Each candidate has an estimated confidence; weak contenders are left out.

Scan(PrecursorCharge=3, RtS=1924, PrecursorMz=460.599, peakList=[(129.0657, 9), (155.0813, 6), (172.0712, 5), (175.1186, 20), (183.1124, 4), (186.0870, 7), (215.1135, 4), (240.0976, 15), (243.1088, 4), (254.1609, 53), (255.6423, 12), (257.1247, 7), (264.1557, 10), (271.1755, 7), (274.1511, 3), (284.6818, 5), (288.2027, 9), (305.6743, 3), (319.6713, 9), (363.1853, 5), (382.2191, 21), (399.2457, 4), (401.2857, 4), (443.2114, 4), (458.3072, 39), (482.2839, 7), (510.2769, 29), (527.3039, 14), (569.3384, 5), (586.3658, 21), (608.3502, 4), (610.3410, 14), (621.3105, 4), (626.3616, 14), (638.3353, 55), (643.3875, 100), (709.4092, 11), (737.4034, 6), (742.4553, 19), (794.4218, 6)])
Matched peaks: 175.12 y1 +R, 288.20 y2 +I, 401.29 y3 +I, 458.31 y4 +G, 586.37 y5 +Q, 643.39 y6 +G, 742.46 y7 +V, 254.16 b2 +RP, 382.22 b3 +Q, 510.28 b4 +Q, 255.64 b4++, 638.34 b5 +Q, 319.67 b5++, 737.40 b6 +V, 794.42 b7 +G, 271.18 y2-NH3, 569.34 y5-NH3, 626.36 y6-NH3, 621.31 b5-NH3, 482.28 a4, 610.34 a5, 709.41 a6, 186.09 internal GQ, 243.11 internal GQG, 257.12 internal QQ
Sequence: RPQQQVGQGIIR
Chance of being right: 99%
Not ruled out: n/a
Modified residues: none
Molecular formula: C58H102N22O17
Share of listed intensity explained: 83%
Backbone bonds with an ion: 10 of 11
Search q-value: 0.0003
Source protein: BnaCnng28630D protein (BnaCnng28630D, A0A078J095)
Position in protein: 223-234
Protein's organism: Brassica napus
Precursor neutral mass: 1378.775 Da

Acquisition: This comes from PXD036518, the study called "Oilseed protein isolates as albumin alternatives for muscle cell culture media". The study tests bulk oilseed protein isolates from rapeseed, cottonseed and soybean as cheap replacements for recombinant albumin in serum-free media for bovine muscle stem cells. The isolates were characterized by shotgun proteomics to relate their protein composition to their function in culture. Experimental condition: organism: Brassica napus; material: rapeseed protein isolate; extract: alkaline extraction, acid precipitation, soluble at pH 7.2, ultrafiltration 3 kDa. Proteins were cut into peptides with trypsin. The fragmentation method was HCD, and the measurements were made on Orbitrap Exploris 480.